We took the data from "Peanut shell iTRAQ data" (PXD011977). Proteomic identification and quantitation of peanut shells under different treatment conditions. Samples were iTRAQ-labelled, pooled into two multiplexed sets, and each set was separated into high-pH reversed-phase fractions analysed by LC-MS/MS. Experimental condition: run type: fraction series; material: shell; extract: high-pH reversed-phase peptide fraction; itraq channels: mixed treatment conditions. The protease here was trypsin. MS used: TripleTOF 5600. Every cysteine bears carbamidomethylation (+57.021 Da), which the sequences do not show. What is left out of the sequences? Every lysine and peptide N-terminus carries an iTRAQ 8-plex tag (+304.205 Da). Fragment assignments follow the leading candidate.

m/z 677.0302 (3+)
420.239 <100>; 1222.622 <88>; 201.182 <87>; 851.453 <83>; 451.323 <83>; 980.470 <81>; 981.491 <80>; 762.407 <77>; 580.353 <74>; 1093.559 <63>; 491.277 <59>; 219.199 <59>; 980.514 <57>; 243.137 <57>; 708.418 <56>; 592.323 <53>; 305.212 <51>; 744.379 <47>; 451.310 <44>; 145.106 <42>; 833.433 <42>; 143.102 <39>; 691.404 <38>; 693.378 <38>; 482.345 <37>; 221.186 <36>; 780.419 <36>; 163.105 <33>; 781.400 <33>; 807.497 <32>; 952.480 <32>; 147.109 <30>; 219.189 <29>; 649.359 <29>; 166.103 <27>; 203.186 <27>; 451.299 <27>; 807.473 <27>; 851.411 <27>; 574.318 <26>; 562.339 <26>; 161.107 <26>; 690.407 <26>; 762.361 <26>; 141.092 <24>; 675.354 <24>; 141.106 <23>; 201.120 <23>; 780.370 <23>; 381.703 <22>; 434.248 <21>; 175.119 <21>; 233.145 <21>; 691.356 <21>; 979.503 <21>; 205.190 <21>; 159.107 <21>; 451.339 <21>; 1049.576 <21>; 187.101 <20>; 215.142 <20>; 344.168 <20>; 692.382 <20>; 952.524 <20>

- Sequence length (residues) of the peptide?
  It has 13 residues.

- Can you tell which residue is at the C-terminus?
  K, lysine.

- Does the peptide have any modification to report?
  No reportable modification.

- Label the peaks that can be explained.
  451.32 → y1
580.35 → y2
708.42 → y3
807.50 → y4
420.24 → b1
491.28 → b2
592.32 → b3
693.38 → b4
780.42 → b5
851.45 → b6
980.47 → b7
1093.56 → b8
1222.62 → b9
690.41 → y3-H2O
691.40 → y3-NH3
574.32 → b3-H2O
675.35 → b4-H2O
762.41 → b5-H2O
833.43 → b6-H2O
305.21 → intact tag

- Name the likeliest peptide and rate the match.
  DATTSAELEVQEK, probability 99%